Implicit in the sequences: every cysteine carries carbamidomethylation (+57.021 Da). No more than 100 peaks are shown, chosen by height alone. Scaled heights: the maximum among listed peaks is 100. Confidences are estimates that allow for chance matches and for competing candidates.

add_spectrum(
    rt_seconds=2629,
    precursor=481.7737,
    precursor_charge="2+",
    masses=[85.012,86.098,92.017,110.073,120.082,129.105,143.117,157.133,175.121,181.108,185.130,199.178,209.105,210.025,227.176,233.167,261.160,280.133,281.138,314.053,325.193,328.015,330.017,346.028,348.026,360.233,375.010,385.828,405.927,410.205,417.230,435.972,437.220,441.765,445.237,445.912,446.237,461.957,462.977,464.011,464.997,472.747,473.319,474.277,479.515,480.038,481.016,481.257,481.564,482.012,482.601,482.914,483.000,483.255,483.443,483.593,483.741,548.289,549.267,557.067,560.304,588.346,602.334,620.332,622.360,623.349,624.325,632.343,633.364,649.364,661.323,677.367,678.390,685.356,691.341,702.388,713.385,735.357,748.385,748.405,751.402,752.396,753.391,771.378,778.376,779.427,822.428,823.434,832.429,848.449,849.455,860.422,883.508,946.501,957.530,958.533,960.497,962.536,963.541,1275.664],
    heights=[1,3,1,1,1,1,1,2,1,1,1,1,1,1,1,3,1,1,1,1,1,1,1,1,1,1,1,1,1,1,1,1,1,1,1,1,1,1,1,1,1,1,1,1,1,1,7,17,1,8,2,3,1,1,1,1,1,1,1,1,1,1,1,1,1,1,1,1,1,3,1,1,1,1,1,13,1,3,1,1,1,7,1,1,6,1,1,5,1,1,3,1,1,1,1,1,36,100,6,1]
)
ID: LFNDLGKR
ID confidence: 90%
Elemental formula: C43H71N13O12
Monoisotopic mass: 961.5345 Da
Explained intensity: 50%
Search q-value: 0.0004
Precursor neutral mass: 961.533 Da
Stretches of unproven order: G6-K7
Assignments:
86.098,imm. L/I
120.082,imm. F
175.121,y1
233.167,a2
261.160,b2
360.233,y3
473.319,y4
588.346,y5
685.356,y6-NH3
702.388,y6
832.429,y7-NH3
849.455,y7
962.536,precursor
963.541,precursor iso1

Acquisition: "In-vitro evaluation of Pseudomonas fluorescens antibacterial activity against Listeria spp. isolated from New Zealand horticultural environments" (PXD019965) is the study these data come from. In terms of species, the sample is from Pseudomonas fluorescens. Cultures grown 24 h in BHI broth, pelleted; whole-cell lysates urea-denatured, cysteines alkylated with iodoacetamide, trypsin digested; nanoLC-MS/MS on TripleTOF 6600 with information-dependent acquisition, ProteinPilot search against UniProt P. fluorescens. The sample: material: cells; medium: BHI broth; time: 24 h growth; extract: whole-cell lysate, tryptic digest. Protease: trypsin. These spectra were measured on TripleTOF 6600.